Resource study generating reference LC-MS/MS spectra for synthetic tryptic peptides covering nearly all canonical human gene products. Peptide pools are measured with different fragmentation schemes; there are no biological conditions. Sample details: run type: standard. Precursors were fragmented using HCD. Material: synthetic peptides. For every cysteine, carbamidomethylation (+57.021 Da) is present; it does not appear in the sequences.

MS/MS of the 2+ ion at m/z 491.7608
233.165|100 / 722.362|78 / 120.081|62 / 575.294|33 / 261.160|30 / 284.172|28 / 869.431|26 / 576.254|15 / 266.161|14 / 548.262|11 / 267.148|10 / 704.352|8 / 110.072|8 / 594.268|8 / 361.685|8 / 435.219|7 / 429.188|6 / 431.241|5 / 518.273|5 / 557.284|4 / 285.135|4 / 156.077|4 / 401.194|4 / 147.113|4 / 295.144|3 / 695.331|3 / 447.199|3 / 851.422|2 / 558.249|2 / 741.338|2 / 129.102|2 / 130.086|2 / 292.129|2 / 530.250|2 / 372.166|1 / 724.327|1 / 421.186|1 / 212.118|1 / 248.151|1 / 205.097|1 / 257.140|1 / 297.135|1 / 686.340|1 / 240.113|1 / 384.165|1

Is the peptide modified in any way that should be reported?
No modification to report.

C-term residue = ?
Lysine (K).

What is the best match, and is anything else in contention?
IFFGSFHK
Probability correct: 0.99

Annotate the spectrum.
110.072	imm H
120.081	imm F
129.102	y1-H2O
130.086	y1-NH3
147.113	y1
205.097	internal FG
233.165	a2
257.140	internal FH-CO
261.160	b2
266.161	y2-H2O
267.148	y2-NH3
284.172	y2
285.135	internal FH
292.129	internal FGS
295.144	internal FF
361.685	y6++
372.166	internal SFH
429.188	internal GSFH
431.241	y3
435.219	y7++
518.273	y4
557.284	y5-H2O
575.294	y5
704.352	y6-H2O
722.362	y6
851.422	y7-H2O
869.431	y7

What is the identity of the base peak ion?
Ion a2 is the peak at m/z 233.165: the first 2 residues (IF), charge 1+, minus CO.

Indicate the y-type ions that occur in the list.
y1, y2, y3, y4, y5, y6 and y7.

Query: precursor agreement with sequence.
The calculated m/z comes out at 491.7609, for an error of -0.2 ppm.